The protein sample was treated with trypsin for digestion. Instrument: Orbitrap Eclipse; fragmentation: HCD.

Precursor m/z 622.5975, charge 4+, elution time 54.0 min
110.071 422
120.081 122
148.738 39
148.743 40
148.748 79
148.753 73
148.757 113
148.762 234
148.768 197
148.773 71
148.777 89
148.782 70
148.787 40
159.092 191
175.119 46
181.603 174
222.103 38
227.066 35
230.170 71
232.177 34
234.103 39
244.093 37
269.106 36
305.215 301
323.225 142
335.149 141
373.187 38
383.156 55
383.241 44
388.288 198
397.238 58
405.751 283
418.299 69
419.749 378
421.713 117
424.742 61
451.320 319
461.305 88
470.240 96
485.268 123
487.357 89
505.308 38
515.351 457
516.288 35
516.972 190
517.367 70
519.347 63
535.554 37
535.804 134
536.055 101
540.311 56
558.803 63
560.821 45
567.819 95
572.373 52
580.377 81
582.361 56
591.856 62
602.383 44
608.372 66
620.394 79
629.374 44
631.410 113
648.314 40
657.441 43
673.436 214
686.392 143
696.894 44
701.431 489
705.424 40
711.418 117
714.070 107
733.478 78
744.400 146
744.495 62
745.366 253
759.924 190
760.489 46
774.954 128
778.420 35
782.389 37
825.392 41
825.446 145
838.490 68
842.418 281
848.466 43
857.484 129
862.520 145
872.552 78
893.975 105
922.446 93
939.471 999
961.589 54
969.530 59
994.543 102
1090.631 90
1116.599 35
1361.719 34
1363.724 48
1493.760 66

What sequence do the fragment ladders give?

With a charge of 4+, the precursor at m/z 622.5975 amounts to 2486.361 Da as a neutral molecule.

y series, reading in from the C-terminus, initial value water plus a proton (19.018):
y1 175.119: +156.101 = R
y2 335.149: +160.030 = C(+57.02)
y(n) 648.314: +313.165 = a stretch of undetermined residues
y(n) 745.366: +97.052 = P
y(n) 842.418: +97.052 = P
y(n) 939.471: +97.053 = P
MH+ exceeds the last y ion by 1547.90, corresponding to a stretch of undetermined residues

Series: b; read from: N-terminus; start: a proton (1.007):
b2 515.351: +514.344 = possibly L/I + P, after taking off the terminal +304.21 (order not shown)
b3 701.431: +186.080 = W
b4 838.490: +137.059 = H
b5 969.530: +131.040 = M
b6 1116.599: +147.069 = F

Joining the ladders at b 1116.599 and y 939.471: 432.31 = K(+304.21)

Partial sequence: (514.344 Da)WHMFK(tmtpro)PPP(313.165 Da)C(cam)R.

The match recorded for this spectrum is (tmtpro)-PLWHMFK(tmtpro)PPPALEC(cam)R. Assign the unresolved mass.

The gap of 514.344 is (tmtpro)-PL, calculated 514.344.
The gap of 313.165 is ALE, calculated 313.164.
The peptide's calculated mass is 2486.358 Da.

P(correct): 99%
Annotated peaks:
110.071 Imm-H
120.081 Imm-F
159.092 Imm-W
175.119 y(1)
269.106 int. HM
305.215 whole tag
335.149 y(2)
373.187 y(6)(2+)
419.749 b(4)(2+)
421.713 y(7)(2+)
470.240 y(8)(2+)
485.268 b(5)(2+)
487.357 a(2)
515.351 b(2)
516.972 b(7)(3+)
558.803 b(6)(2+)
580.377 int. FK(tmtpro)
648.314 y(5)
673.436 a(3)
686.392 y(9)(2+)
701.431 b(3)
711.418 int. MFK(tmtpro)
745.366 y(6)
759.924 y(10)(2+)
774.954 b(7)(2+)
825.392 y(7)-NH3
825.446 y(11)(2+)
838.490 b(4)
842.418 y(7)
893.975 y(12)(2+)
922.446 y(8)-NH3
939.471 y(8)
969.530 b(5)
1116.599 b(6)